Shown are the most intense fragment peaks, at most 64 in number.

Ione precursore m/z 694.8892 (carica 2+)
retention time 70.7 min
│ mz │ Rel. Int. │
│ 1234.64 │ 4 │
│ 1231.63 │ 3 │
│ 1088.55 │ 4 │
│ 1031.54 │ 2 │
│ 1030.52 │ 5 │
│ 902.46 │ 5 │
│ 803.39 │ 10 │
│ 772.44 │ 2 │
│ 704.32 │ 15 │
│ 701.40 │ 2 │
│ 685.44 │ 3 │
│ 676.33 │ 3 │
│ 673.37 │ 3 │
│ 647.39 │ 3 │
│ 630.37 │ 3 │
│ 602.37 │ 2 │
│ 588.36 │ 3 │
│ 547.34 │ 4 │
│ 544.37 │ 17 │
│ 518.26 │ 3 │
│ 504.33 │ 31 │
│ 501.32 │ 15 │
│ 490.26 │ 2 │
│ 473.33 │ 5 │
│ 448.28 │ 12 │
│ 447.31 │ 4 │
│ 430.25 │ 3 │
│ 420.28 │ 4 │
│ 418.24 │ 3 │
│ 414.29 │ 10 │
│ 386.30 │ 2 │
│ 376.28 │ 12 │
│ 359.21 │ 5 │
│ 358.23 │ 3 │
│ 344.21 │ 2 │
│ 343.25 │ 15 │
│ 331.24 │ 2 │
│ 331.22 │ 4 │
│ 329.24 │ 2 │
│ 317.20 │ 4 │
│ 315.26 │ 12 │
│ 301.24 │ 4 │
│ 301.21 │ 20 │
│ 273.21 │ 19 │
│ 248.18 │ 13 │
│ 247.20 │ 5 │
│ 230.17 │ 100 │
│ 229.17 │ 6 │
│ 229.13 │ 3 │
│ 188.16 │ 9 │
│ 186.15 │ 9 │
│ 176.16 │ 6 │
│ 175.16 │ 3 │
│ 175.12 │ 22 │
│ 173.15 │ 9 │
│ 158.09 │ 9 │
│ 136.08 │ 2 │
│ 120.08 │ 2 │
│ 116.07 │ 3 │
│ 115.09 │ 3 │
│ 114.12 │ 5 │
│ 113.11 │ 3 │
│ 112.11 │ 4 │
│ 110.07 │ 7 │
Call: [TMT6plex]-AGC[Carbamidomethyl]GEVVQLAR (confidence 90%)
PTMs: a TMT 6/10/11-plex tag on the N-terminus and carbamidomethylation on C3
Precursor mass error: +13.9 ppm
Bond coverage: 8 of 10
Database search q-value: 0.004
Protein: Uncharacterized protein (EHUX00137_LOCUS15167, A0A7S3WA64)
Precursor neutral mass: 1387.764 Da
Fragment ions: y1 175.12, y6 685.44, y9 1031.54, y10 1088.55, b1 301.21, b2 358.23, b3 518.26, b5 704.32, b6 803.39, b7 902.46, b8 1030.52, y1-17 158.09, y2-17 229.13, a1 273.21, a3 490.26, a5 676.33, whole tag 230.17

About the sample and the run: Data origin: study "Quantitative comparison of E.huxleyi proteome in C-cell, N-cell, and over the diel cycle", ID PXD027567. This sample is of Emiliania huxleyi origin. Cells sonicated in SDS buffer, FASP/on-filter tryptic digest, TMT labelling, C18 desalting; nanoLC (EASY-nLC 1000, C18, 4 h gradient) on Q Exactive HF. The enzyme used for digestion was trypsin. Fragmentation by HCD; spectra measured on Q Exactive HF.